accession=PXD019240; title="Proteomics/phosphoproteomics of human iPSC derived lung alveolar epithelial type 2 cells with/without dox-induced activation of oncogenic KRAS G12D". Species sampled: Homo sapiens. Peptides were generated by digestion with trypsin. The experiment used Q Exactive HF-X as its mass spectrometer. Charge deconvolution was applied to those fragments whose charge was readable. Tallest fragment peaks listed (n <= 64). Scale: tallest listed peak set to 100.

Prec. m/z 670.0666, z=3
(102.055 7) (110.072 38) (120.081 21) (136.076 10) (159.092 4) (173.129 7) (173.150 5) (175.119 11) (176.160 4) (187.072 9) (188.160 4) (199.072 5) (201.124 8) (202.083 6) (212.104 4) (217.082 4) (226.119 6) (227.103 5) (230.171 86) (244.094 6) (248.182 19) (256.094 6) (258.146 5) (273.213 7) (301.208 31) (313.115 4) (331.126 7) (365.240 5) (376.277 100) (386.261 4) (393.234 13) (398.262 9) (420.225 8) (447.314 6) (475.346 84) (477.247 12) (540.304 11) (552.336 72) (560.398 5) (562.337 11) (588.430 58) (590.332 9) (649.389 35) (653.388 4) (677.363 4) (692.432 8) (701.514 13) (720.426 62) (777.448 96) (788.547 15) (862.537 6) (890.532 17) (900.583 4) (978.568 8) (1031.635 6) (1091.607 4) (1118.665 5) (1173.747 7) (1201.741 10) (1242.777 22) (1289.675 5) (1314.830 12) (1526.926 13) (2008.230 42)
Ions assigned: y1 +K(+229.16) (376.277) | y2 +V (475.346) | y3 +L (588.430) | y4 +L (701.514) | y5 +S (788.547) | y8 +GGE (1031.635) | y9 +S (1118.665) | b1 +(+229.16)-A (301.208) | b2 +P (398.262) | b4 +PG (552.336) | b5 +P (649.389) | b6 +A (720.426) | b7 +G (777.448) | b8 +L (890.532) | b11 +SGG (1091.607) | y5-NH3²⁺ (386.261) | b13-H2O (1289.675) | a1 (273.213) | a6 (692.432) | a8 (862.537) | internal LS-CO (173.129) | internal GE (187.072) | internal ES-H2O (199.072) | internal LS (201.124) | internal SGG (202.083) | internal ES (217.082) | internal GPA (226.119) | internal GGE (244.094) | internal GLS (258.146) | internal SGGE (331.126) | internal PPGPA (420.225) | internal PPGPAG (477.247) | E immonium (102.055) | intact tag (230.171)
Interpretation: (+229.16)-APPGPAGLSGGESLLVK(+229.16), almost certain
PTMs: a TMT 6/10/11-plex tag on the N-terminus and a TMT 6/10/11-plex tag on K17
Elemental formula: C85[13C]8H156N20[15N]2O26
Mass error: +0.5 ppm
Bonds covered: 14 of 16
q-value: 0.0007
Protein: Striatin-4 (STRN4, Q9NRL3)
Order taken from the database: P3-G4